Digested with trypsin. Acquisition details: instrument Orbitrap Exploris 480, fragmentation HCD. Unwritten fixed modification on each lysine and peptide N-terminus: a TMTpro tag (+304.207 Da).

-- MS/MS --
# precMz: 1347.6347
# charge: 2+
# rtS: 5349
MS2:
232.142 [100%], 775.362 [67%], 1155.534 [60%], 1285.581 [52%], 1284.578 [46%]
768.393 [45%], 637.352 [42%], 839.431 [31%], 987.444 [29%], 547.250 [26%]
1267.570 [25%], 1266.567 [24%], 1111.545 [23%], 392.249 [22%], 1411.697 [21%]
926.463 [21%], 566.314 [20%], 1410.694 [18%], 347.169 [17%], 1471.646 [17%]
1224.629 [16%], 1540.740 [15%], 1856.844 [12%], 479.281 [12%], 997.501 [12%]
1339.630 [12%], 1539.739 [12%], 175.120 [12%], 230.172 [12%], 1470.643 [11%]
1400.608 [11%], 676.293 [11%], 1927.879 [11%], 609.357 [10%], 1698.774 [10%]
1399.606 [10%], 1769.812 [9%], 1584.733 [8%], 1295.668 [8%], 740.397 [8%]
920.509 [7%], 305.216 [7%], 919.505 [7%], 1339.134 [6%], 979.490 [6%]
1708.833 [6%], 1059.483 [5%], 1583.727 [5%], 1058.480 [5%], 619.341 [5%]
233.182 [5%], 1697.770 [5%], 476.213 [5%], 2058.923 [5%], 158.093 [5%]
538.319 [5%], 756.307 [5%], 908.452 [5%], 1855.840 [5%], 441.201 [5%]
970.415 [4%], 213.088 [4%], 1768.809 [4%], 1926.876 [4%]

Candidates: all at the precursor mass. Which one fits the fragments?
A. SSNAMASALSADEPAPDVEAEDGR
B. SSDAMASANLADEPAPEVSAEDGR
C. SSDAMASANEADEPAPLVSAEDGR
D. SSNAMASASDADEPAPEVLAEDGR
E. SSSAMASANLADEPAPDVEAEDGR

It's E: SSSAMASANLADEPAPDVEAEDGR.

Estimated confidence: secure, 99%
Fragment matches:
232.142  y2
775.362  y7
1155.534  y11
1285.581  y12 iso1
1284.578  y12
768.393  b5
637.352  b4
839.431  b6
987.444  y9
547.250  y5
1267.570  y12-H2O iso1
1266.567  y12-H2O
1111.545  b9
392.249  b1
1411.697  b12 iso1
926.463  b7
566.314  b3
1410.694  b12
347.169  y3
1471.646  y14 iso1
1224.629  b10
1540.740  b13 iso1
479.281  b2
997.501  b8
1339.630  p-NH3 2+ iso1
1539.739  b13
175.120  y1
1470.643  y14
1400.608  y13 iso1
676.293  y6
609.357  a4
1698.774  y16 iso1
1399.606  y13
1584.733  y15 iso1
1295.668  b11
740.397  a5
305.216  tag ion
1339.134  p-NH3 2+
979.490  b8-H2O
1059.483  y10 iso1
1583.727  y15
1058.480  y10
619.341  b4-H2O
1697.770  y16
476.213  y4
158.093  y1-NH3
538.319  a3
908.452  b7-H2O
1855.840  y18
441.201  internal PDVE
970.415  y9-NH3
213.088  internal PD
1768.809  y17
1926.876  y19